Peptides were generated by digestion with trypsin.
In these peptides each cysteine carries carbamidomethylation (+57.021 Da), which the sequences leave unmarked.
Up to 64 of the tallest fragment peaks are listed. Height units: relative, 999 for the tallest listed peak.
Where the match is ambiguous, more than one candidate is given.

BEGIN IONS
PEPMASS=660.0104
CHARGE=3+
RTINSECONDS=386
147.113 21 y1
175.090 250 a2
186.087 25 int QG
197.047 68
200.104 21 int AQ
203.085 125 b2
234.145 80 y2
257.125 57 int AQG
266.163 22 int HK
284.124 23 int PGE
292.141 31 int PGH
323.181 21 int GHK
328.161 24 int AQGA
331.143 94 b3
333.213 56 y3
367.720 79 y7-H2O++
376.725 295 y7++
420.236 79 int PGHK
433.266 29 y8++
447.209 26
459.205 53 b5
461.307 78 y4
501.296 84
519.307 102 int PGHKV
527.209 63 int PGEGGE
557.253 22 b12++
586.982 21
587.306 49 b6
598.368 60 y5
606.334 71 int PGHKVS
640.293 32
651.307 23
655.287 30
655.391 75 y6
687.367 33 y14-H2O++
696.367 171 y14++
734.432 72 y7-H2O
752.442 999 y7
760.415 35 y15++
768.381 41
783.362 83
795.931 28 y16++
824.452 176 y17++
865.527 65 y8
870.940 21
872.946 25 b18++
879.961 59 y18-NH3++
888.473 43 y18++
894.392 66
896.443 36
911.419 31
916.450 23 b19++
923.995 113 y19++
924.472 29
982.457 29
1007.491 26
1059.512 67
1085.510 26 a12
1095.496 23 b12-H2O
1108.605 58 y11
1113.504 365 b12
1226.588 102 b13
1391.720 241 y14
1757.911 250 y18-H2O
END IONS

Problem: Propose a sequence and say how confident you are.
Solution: MAQGAKPGEGGELPGHKVSK
Confidence in the match: 99%

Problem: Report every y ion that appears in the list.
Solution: y1, y2, y3, y4, y5, y6, y7, y8, y11, y14, y15, y16, y17, y18 and y19.

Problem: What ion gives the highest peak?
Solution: It is y7 at m/z 752.442: the last 7 residues (PGHKVSK), charge 1+.